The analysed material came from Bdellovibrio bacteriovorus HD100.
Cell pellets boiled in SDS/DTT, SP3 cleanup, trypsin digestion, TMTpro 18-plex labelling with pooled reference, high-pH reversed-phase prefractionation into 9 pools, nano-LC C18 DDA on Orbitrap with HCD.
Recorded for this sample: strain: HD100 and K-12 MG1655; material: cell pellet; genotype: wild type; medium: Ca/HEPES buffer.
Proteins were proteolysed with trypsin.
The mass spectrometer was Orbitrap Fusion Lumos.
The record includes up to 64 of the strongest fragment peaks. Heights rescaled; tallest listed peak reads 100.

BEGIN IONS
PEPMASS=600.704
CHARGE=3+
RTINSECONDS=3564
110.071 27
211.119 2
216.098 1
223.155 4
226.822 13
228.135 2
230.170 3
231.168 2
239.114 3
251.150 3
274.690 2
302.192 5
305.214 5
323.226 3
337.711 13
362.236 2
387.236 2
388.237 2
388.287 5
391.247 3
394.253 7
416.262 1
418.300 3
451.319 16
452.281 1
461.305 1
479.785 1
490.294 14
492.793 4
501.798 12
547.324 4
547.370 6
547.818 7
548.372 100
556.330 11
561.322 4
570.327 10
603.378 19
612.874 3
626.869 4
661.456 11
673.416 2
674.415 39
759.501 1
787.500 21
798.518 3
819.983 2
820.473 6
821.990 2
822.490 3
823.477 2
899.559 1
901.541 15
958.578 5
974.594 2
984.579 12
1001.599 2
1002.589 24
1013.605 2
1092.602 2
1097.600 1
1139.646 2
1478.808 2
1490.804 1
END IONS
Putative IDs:
1. [TMTpro]-GQIAINTHLPK[TMTpro]	0.99
Modified residues: a TMTpro tag on the N-terminus and a TMTpro tag on K11; Share of listed intensity explained: 72%; Cleavages seen: 10 of 10; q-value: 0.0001; Protein: ABC-type multidrug transporter with fused ATPase and permease domains (Bd2543, Q6MK68); Protein positions: 439-449; Observed mass: 1799.090 Da
Annotation: Imm-H = 110.071, int(TH-CO) = 211.119, int(NT) = 216.098, int(HL-CO) = 223.155, int(IN) = 228.135, int(TH) = 239.114, int(HL) = 251.150, y2^2 = 274.690, cleaved tag = 305.214, b1 = 362.236, y4-NH3^2 = 391.247, y1 = 451.319, b2 = 490.294, y2 = 548.372, b8-H2O^2 = 561.322, b8^2 = 570.327, b3 = 603.378, b9^2 = 626.869, y3 = 661.456, b4 = 674.415, a5 = 759.501, b5 = 787.500, y4 = 798.518, y5 = 899.559, b6 = 901.541, a7 = 974.594, b7-H2O = 984.579, b7 = 1002.589, y6 = 1013.605, b8 = 1139.646